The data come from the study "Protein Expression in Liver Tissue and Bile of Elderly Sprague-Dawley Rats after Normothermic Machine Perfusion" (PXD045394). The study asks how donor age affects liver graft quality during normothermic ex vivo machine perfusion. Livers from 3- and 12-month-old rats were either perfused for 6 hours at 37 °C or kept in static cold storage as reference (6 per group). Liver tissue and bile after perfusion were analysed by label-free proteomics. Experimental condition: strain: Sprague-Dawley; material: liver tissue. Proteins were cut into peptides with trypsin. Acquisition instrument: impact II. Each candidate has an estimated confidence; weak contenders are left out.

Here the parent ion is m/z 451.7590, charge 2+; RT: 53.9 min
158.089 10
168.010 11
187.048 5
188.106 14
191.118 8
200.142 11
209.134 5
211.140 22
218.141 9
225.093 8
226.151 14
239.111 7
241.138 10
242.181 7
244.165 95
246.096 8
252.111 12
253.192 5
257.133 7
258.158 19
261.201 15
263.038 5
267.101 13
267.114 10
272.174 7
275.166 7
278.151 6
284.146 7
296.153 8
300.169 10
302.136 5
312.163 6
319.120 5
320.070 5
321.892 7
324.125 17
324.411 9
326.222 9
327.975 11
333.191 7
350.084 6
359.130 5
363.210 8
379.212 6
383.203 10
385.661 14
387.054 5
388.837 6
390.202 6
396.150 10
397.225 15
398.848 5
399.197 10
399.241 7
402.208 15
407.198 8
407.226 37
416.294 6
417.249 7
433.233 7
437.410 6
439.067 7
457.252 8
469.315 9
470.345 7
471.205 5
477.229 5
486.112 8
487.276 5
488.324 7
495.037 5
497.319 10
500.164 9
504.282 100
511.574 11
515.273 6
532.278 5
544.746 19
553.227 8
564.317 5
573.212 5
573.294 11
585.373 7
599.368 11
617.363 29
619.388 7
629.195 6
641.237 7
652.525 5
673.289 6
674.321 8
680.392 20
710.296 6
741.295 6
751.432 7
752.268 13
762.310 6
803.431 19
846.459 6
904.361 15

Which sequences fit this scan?
VWIPYPK, probability 98%

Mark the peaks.
244.165 y2, 258.158 a2, 390.202 y3-NH3, 397.225 internal WIP, 399.241 b3, 407.226 y3, 504.282 y4, 617.363 y5, 803.431 y6

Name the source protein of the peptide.
Dipeptidyl peptidase 4 (Dpp4, P14740), residues 250 to 256.

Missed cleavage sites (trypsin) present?
No.

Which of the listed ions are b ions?
b3.

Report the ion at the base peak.
The peak at m/z 504.282 is assigned to y4, which represents the last 4 residues (PYPK), charge 1+.